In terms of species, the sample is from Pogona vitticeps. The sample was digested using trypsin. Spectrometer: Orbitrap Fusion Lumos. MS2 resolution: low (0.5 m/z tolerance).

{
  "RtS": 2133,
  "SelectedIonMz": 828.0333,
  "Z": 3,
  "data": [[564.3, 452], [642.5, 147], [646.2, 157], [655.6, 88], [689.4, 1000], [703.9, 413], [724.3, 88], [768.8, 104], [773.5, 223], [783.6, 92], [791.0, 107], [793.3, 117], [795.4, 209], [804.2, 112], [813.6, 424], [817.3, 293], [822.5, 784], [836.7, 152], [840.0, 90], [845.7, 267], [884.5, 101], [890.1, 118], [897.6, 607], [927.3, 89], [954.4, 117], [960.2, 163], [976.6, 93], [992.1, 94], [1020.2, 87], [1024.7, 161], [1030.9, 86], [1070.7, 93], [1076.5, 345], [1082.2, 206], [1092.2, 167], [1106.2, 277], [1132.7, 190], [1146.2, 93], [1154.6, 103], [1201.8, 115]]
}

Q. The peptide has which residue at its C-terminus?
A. Arginine (R).

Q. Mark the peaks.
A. 564.3 y16^3 | 646.2 y18^3 or b11^2 | 689.4 y7 | 703.9 b12^2 | 724.3 y14^2 | 793.3 b7 | 804.2 y8 | 822.5 prec-18^3 | 840.0 b15^2 | 845.7 y16^2 | 897.6 b16^2 | 976.6 b18^2 | 1020.2 b19^2 | 1070.7 b20^2 | 1076.5 y11 | 1106.2 b21^2 | 1154.6 b22^2

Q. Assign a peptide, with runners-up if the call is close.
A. SNTDEMDSRVRDTGNDSASTAPR
Chance of being right: 0.99

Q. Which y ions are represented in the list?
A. y7, y8, y11, y14 and y16.

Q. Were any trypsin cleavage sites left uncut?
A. 2 found, after R9 and R11.

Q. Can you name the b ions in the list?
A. b7, b12, b15, b16, b18, b19, b20, b21 and b22.

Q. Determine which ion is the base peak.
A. m/z 689.4 is labelled y7, which refers to the last 7 residues (SASTAPR), charge 1+.